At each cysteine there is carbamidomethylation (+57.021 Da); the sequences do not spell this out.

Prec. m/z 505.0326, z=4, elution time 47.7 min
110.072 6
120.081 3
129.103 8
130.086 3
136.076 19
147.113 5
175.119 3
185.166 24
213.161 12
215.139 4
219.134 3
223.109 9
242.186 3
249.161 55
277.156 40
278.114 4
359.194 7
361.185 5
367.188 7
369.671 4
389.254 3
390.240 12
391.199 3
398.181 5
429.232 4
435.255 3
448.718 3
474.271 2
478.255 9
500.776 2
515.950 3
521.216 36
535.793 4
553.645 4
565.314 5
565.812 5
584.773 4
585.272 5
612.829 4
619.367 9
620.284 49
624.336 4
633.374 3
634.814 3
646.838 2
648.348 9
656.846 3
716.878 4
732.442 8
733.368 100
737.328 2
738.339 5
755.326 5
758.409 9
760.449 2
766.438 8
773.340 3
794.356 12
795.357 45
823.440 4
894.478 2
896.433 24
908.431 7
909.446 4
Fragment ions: 147.113 is y1 +K; 359.194 is y3 +PD; 474.271 is y9^2+; 429.232 is y12^3+ +HNS; 633.374 is b5; 732.442 is b6 +V; 435.255 is b7^2+ +H; 535.793 is b9^2+ +NS; 612.829 is b11^2+ +PG; 648.348 is b12^2+ +A; 716.878 is b13^2+ +H; 478.255 is b13^3+; 515.950 is b14^3+ +L; 553.645 is b15^3+ +L; 624.336 is b17^3+ +PD; 129.103 is y1-18; 130.086 is y1-17; 500.776 is prec-17^4+; 110.072 is imm H; 136.076 is imm Y
Suggested sequence: TRVLYVHNSPGAHLLPDK
Confidence in the match: very strong
Monoisotopic mass: 2016.0905 Da
Error: +5.3 ppm
Share of listed intensity explained: 17%
Bonds covered: 10 of 17
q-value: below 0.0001
Precursor neutral mass: 2016.101 Da

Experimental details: Cleavage enzyme: trypsin. Fragment spectra were generated by HCD and measured on Orbitrap Fusion Lumos.